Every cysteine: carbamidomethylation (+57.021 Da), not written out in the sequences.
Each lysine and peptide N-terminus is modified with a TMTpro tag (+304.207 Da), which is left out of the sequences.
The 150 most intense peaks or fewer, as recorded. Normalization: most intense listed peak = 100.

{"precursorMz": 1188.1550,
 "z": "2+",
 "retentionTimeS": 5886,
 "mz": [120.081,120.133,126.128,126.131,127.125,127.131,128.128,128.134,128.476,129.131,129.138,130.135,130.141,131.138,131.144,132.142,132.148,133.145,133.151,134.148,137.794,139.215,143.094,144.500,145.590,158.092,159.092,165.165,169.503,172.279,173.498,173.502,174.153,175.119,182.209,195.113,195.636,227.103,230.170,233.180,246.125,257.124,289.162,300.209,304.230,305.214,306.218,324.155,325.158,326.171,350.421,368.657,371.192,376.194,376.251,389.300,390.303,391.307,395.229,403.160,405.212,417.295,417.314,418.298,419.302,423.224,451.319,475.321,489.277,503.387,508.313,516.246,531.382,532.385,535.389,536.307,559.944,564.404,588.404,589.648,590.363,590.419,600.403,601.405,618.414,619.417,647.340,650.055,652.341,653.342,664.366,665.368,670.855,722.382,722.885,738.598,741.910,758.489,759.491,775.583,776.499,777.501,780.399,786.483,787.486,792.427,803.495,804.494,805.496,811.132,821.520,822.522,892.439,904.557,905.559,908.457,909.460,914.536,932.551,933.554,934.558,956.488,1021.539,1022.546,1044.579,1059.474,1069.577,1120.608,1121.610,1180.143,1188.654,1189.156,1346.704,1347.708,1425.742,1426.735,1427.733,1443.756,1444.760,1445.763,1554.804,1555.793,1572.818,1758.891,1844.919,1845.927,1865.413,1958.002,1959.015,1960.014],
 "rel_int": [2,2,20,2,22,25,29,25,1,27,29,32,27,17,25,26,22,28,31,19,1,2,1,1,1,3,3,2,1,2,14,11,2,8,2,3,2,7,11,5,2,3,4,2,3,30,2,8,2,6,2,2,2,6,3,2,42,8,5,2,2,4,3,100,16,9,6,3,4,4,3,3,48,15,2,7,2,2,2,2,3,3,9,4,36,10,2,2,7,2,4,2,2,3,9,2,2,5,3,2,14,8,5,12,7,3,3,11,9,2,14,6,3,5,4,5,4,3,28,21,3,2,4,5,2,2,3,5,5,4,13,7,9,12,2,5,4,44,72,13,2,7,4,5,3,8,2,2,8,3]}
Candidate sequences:
#1 IISWQPPEVIQQYLSGGR	99%
PTMs: only the fixed ones | Chemical formula: C103[13C]7H172N26[15N]2O30 | Monoisotopic mass: 2374.2970 Da | Precursor error: -0.6 ppm | Cleavages seen: 15 of 17 | Measured neutral mass: 2374.295 Da
Ions assigned:
* 126.128 = reporter ion
* 126.131 = reporter ion
* 127.125 = reporter ion
* 127.131 = reporter ion
* 128.128 = reporter ion
* 128.134 = reporter ion
* 129.131 = reporter ion
* 129.138 = reporter ion
* 130.135 = reporter ion
* 130.141 = reporter ion
* 131.138 = reporter ion
* 131.144 = reporter ion
* 132.142 = reporter ion
* 132.148 = reporter ion
* 133.145 = reporter ion
* 133.151 = reporter ion
* 134.148 = reporter ion
* 158.092 = y1-NH3
* 159.092 = immonium W
* 175.119 = y1
* 195.113 = PP internal
* 227.103 = PE internal
* 257.124 = QQ internal
* 289.162 = y3
* 305.214 = whole tag
* 306.218 = whole tag isotope
* 324.155 = PPE internal
* 325.158 = PPE internal isotope
* 326.171 = PEV internal
* 376.194 = y4
* 390.303 = a1
* 391.307 = a1 isotope
* 405.212 = QYL internal
* 418.298 = b1
* 419.302 = b1 isotope
* 423.224 = PPEV internal
* 489.277 = y5
* 503.387 = a2
* 531.382 = b2
* 532.385 = b2 isotope
* 536.307 = PPEVI internal
* 590.419 = a3
* 600.403 = b3-H2O
* 601.405 = b3-H2O isotope
* 618.414 = b3
* 619.417 = b3 isotope
* 652.341 = y6
* 653.342 = y6 isotope
* 664.366 = PPEVIQ internal
* 665.368 = PPEVIQ internal isotope
* 722.382 = y13^2+
* 776.499 = a4
* 777.501 = a4 isotope
* 780.399 = y7
* 786.483 = b4-H2O
* 787.486 = b4-H2O isotope
* 804.494 = b4
* 805.496 = b4 isotope
* 904.557 = a5
* 905.559 = a5 isotope
* 908.457 = y8
* 909.460 = y8 isotope
* 914.536 = b5-H2O
* 932.551 = b5
* 933.554 = b5 isotope
* 934.558 = b5 2nd isotope
* 1021.539 = y9
* 1022.546 = y9 isotope
* 1120.608 = y10
* 1121.610 = y10 isotope
* 1346.704 = y12
* 1347.708 = y12 isotope
* 1425.742 = y13-H2O
* 1426.735 = y13-NH3
* 1427.733 = y13-NH3 isotope
* 1443.756 = y13
* 1444.760 = y13 isotope
* 1445.763 = y13 2nd isotope
* 1844.919 = y16
* 1958.002 = y17

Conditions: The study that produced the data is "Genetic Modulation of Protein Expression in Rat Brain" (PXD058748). Organism(s): Rattus norvegicus. Sample details: material: whole brain. Digestion protease: trypsin. Spectra from Orbitrap Fusion, fragmentation method HCD.